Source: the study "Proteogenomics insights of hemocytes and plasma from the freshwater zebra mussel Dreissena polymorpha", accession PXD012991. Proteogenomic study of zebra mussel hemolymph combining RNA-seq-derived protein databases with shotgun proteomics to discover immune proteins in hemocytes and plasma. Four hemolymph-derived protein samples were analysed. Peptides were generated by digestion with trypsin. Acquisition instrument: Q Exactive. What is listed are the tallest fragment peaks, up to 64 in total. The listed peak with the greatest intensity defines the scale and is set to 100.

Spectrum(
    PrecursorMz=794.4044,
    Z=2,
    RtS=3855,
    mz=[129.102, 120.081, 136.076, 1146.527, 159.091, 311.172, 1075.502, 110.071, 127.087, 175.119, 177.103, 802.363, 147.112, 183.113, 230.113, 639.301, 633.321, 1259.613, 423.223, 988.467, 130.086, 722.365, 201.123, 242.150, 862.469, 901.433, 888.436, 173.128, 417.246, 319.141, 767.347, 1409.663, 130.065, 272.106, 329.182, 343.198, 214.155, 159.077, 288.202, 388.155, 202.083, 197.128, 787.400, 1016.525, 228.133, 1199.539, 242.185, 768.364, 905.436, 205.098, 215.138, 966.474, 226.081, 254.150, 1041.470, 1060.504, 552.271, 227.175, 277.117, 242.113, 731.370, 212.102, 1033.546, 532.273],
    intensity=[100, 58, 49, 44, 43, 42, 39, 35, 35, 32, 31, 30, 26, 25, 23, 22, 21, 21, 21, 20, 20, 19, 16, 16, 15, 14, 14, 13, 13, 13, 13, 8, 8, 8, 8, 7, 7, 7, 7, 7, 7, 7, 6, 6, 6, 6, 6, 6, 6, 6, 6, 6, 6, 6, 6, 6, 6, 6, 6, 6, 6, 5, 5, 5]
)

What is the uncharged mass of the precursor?
1586.794 Da, found by subtracting 1.00728 from the m/z and multiplying the difference by 2.

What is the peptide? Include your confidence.
VTQLASSVYSEFEK
Est. probability: 0.90

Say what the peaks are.
120.081 is imm F | 129.102 is y1-H2O+ | 130.086 is y1-NH3+ | 136.076 is imm Y | 147.112 is y1+ | 159.077 is AS internal | 173.128 is a2+ | 183.113 is b2-H2O+ | 201.123 is b2+ | 212.102 is TQ-H2O internal | 214.155 is QL-CO internal | 230.113 is TQ internal | 242.150 is QL internal | 277.117 is EF internal | 311.172 is b3-H2O+ | 329.182 is b3+ | 343.198 is TQL internal | 423.223 is y3+ | 552.271 is y4+ | 639.301 is y5+ | 802.363 is y6+ | 901.433 is y7+ | 988.467 is y8+ | 1075.502 is y9+ | 1146.527 is y10+ | 1259.613 is y11+

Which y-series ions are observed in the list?
y1, y3, y4, y5, y6, y7, y8, y9, y10 and y11.

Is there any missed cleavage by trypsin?
None were missed.

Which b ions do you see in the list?
b2 and b3.